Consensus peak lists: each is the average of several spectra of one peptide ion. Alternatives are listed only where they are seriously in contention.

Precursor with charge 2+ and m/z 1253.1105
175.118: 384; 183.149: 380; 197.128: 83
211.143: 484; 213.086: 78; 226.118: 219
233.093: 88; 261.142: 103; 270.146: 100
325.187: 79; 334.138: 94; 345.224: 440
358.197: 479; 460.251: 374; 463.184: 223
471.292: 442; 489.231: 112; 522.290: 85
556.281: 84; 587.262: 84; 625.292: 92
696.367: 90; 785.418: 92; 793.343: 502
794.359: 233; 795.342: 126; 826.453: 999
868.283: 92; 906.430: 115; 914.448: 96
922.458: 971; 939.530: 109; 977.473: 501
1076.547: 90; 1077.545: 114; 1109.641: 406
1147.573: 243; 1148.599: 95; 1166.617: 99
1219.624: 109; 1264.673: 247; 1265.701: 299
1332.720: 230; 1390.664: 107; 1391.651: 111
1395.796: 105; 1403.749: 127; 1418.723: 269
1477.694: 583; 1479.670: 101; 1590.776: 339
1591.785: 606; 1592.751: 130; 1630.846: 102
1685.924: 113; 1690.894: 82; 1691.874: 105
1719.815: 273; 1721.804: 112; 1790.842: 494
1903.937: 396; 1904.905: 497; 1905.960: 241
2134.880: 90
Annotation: 175.118 is y1+ +R; 345.224 is y3+ +AV; 460.251 is y4+ +D; 793.343 is y7+ +SMD; 906.430 is y8+ +L; 977.473 is y9+ +A; 1076.547 is y10+ +V; 1147.573 is y11+ +A; 1390.664 is y13+ +NE; 1477.694 is y14+ +S; 1590.776 is y15+ +L; 1719.815 is y16+ +E; 1790.842 is y17+ +A; 1903.937 is y18+ +L; 794.359 is y7+ 13C; 1077.545 is y10+ 13C; 1391.651 is y13+ 13C; 1591.785 is y15+ 13C
Top hit: ASGAN[Deamidated]SILAELSNEAVALSMDDAVR
ID confidence: secure
PTMs: deamidation on N5
Calculated monoisotopic mass: 2504.2064 Da
Cleavages seen: 14 of 24
Protein match: 3-hydroxy-5-phosphonooxypentane-2,4-dione thiolase (lsrF, P76143)
Protein positions: 108-132
Residues the ladder does not order: A1-I7, N13-E14, S19-D21, A23-V24

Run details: Sample organism: Escherichia coli. Fragmented by HCD.